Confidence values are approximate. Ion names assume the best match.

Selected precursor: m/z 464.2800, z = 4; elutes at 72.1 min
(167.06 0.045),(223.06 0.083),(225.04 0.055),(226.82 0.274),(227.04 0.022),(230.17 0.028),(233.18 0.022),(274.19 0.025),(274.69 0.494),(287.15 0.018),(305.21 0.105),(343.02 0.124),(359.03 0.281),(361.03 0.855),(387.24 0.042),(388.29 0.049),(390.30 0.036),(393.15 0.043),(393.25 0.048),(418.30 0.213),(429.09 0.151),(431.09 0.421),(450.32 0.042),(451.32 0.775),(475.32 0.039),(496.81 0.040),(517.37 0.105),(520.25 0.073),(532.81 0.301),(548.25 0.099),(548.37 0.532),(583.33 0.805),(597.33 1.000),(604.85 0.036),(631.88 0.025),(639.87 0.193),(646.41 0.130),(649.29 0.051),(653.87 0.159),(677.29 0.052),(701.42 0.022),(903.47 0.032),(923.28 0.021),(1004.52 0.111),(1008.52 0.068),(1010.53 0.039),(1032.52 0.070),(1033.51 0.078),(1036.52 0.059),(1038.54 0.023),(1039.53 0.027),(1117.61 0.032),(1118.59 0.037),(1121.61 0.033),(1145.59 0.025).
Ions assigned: [(451.32, "y1"), (548.37, "y2"), (274.69, "y2++"), (604.85, "y7++"), (418.30, "b1"), (517.37, "b2"), (646.41, "b3"), (532.81, "b6++"), (597.33, "b7++"), (653.87, "b8++"), (387.24, "y4-NH3++"), (390.30, "a1"), (548.25, "internal EFRD"), (305.21, "cleaved tag")]
Putative IDs:
#1 [TMTpro]-LVEFRDELPK[TMTpro]	firm, 99%
Precursor mass error: +0.1 ppm
Backbone bonds with an ion: 7 of 9
Precursor neutral mass: 1853.091 Da

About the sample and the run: The digestion used trypsin. Tandem mass spectra were obtained on Orbitrap Fusion Lumos.